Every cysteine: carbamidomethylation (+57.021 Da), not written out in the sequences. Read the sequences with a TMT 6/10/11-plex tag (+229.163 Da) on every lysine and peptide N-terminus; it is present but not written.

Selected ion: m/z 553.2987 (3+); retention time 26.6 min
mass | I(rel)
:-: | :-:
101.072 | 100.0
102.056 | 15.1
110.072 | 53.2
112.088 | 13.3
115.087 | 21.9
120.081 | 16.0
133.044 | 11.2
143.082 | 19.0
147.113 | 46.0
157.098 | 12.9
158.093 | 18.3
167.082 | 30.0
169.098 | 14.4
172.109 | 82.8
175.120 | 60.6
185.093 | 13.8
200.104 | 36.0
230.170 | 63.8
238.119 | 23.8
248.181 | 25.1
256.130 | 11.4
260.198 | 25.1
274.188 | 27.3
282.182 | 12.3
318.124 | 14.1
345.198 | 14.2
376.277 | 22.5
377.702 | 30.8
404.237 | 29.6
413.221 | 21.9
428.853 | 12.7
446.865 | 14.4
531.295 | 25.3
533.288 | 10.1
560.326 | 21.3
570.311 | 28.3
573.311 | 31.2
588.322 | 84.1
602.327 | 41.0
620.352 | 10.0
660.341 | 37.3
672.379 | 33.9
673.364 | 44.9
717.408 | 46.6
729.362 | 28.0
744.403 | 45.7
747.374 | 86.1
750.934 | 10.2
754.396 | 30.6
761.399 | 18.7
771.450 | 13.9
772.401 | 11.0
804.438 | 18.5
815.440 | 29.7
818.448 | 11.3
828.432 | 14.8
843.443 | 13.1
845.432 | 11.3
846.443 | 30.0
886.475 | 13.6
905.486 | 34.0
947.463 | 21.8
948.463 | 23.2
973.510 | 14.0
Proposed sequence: SSPSPSAAAAAQEVR
Confidence: high
Elemental formula: C66[13C]4H117N20[15N]O25
Calculated mass: 1656.8634 Da
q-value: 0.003
Source protein: Cullin-4B (CUL4B, Q13620)
Location: 25-39
Taxon: Homo sapiens
Precursor neutral mass: 1656.874 Da
Termini: one end was not made by the enzyme
Order not shown by the fragments: S1-S2, P3-S4, Q12-E13
Ions assigned: 175.120: y1; 274.188: y2; 531.295: y4; 602.327: y5; 673.364: y6; 744.403: y7; 815.440: y8; 886.475: y9; 973.510: y10; 404.237: b2; 588.322: b4; 772.401: b6; 843.443: b7; 158.093: y1-NH3; 570.311: b4-H2O; 754.396: b6-H2O; 560.326: a4; 238.119: internal-PSA-H2O; 256.130: internal-PSA; 101.072: imm Q; 102.056: imm E; 112.088: imm R-NH3; 230.170: intact tag

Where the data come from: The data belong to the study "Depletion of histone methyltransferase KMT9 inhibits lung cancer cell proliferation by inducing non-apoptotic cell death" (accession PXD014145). Sample organism: Homo sapiens. The study asks what the histone methyltransferase KMT9 does in lung cancer cells. A549 lung adenocarcinoma cells were transfected with control siRNA or siRNA against KMT9alpha (4 replicates each), and proteomes were compared by TMT multiplexing alongside RNA-Seq and functional assays. Experimental condition: strain: A549; material: cells; time: 3 days after transfection; medium: DMEM with 10% fetal calf serum; mixed conditions: siControl and siKMT9alpha knock-down, 4 replicates each. The protease used was trypsin. How were the spectra acquired? On Q Exactive, using HCD.